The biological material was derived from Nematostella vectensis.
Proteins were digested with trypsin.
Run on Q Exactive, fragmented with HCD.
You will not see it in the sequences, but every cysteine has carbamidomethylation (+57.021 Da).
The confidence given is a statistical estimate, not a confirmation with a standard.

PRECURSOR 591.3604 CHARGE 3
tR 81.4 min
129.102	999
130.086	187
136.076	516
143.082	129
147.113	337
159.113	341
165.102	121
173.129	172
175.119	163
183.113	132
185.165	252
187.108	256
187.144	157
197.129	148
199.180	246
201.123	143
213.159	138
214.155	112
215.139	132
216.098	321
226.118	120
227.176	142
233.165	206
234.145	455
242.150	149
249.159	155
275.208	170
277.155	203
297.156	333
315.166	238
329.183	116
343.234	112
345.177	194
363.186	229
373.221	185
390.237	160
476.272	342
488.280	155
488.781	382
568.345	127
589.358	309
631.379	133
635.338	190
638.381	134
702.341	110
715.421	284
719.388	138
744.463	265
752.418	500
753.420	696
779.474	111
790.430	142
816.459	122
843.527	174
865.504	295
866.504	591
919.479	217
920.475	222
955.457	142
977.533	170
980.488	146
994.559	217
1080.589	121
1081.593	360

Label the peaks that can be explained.
y1 +K = 147.113; y2 +K = 275.208; y3 +D = 390.237; y5 +QL = 631.379; y6 +I = 744.463; y7 +V = 843.527; y12²⁺ = 715.421; y13²⁺ +K = 779.474; b2 +LT = 215.139; b3 +K = 343.234; b7 = 816.459; y1-H2O = 129.102; y1-NH3 = 130.086; y3-NH3²⁺ = 187.108; b2-H2O = 197.129; a2 = 187.144

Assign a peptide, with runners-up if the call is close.
LTKPFTQLVIQLDKK
Estimated probability: 99%

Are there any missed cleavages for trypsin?
1, after K14.

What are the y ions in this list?
y1, y2, y3, y5, y6, y7, y12 and y13.